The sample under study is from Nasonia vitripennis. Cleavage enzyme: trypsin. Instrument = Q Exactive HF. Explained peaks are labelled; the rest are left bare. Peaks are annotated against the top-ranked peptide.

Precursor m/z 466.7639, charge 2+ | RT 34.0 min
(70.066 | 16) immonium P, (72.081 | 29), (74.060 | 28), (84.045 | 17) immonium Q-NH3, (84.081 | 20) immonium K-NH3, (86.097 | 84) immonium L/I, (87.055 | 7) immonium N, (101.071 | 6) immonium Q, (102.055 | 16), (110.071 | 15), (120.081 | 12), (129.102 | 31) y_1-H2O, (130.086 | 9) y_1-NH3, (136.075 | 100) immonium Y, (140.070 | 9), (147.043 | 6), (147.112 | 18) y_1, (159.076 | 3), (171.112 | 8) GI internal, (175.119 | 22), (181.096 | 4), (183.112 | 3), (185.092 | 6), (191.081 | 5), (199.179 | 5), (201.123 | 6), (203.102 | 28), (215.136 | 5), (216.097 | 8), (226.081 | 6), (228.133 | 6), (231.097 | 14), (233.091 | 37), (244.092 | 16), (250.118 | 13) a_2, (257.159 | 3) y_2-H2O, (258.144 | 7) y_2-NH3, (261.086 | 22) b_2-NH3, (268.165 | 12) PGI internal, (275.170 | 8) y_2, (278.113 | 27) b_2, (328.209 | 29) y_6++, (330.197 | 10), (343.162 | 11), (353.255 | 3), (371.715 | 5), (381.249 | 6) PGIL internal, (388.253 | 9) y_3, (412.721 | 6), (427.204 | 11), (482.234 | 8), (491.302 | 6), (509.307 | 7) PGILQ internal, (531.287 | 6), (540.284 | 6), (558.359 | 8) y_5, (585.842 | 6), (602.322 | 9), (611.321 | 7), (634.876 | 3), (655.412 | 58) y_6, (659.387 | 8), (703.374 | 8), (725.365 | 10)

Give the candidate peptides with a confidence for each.
YNPGILQK (99%)
Looks chimeric with: TENEVVNALHDR [z=3] - y_1 175.119, b_2 231.097, y_3 427.204, y_4 540.284, y_5 611.321, y_6 725.365